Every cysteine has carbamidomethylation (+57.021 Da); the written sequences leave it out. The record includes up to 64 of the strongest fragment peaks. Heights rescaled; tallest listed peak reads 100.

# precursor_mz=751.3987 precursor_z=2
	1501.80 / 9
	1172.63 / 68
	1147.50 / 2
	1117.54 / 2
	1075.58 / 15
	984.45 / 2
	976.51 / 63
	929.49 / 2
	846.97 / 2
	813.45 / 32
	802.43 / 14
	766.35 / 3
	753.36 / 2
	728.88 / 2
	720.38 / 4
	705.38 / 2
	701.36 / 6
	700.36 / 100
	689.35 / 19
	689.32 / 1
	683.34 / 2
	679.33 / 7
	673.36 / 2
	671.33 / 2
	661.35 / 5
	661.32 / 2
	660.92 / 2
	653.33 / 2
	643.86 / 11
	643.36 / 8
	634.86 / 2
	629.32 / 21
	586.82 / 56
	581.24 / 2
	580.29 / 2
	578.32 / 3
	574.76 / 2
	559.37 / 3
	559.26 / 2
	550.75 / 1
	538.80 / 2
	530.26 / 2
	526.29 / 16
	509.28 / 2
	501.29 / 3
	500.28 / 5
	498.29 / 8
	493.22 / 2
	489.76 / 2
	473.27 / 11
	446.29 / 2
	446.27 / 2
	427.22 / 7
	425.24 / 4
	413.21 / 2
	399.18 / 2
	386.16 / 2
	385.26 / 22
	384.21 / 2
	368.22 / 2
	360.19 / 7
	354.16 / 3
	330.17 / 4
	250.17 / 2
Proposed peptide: TDLPVYIAEDPLR (confidence 99%)
Modifications: none
Explained intensity: 85%
Protein: Cell shape-determining protein MreB (mreB, A0A1B2TXW2)
Position in protein: 308-320
Species: Flavobacterium johnsoniae
Residues the ladder does not order: T1-D2, P11-R13
Peak annotations: b3 330.17; int PVY 360.19; y3 385.26; int DLPV 425.24; b4 427.22; int LPVY 473.27; a5 498.29; y4 500.28; b5 526.29; y10++ 586.82; y5 629.32; y11++ 643.36; y11++ M+1 643.86; a6 661.35; int PVYIAE 673.36; y6-NH3 683.34; b6 689.35; y6 700.36; b7 802.43; y7 813.45; y8 976.51; y9 1075.58; b10 1117.54; y10 1172.63; parent 1501.80

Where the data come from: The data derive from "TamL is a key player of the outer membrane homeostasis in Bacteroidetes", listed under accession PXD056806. Organism: Flavobacterium johnsoniae. Digestion enzyme: trypsin. The measurements were made on timsTOF Pro.